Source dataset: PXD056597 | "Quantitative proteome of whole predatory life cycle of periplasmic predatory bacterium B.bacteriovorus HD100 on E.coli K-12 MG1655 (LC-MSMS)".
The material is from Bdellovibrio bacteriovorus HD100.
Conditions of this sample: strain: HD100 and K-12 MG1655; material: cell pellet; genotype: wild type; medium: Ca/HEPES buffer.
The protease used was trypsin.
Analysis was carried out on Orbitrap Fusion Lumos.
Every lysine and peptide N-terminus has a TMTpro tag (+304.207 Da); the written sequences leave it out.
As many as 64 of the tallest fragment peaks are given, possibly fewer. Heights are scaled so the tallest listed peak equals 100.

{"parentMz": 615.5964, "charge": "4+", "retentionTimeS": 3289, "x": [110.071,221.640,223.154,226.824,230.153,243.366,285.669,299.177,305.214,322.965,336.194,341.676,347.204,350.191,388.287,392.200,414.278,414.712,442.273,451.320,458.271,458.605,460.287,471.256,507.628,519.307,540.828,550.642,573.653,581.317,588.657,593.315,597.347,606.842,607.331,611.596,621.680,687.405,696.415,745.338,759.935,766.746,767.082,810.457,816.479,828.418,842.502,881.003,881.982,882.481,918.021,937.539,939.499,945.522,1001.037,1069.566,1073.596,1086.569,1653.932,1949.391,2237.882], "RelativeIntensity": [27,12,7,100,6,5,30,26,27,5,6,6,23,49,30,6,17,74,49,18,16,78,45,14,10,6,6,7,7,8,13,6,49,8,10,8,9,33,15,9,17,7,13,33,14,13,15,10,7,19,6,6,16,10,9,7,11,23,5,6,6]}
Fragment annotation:
347.204	y3
460.287	y4
597.347	y5
299.177	y5^2
696.415	y6
810.457	y7
939.499	y8
1086.569	y9
759.935	y10^2
816.479	y11^2
881.003	y12^2
945.522	y13^2
442.273	b1
221.640	b1^2
285.669	b2^2
350.191	b3^2
828.418	b4
414.712	b4^2
471.256	b5^2
687.405	b6^2
458.605	b6^3
507.628	b7^3
550.642	b8^3
882.481	b9^2
588.657	b9^3
621.680	b10^3
1001.037	y14-NH3^2
341.676	b3-NH3^2
414.278	a1
110.071	imm H
305.214	tag ion
Putative peptide: HQEELKFENVHLATR
How sure: 99%
Chemical formula: C97[13C]14H177N27[15N]4O31 | Monoisotopic mass: 2458.3578 Da | Bonds covered: 12 of 14 | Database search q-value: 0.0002 | Taxon: Bdellovibrio bacteriovorus | Precursor neutral mass: 2458.356 Da | Stretches of unproven order: A13-R15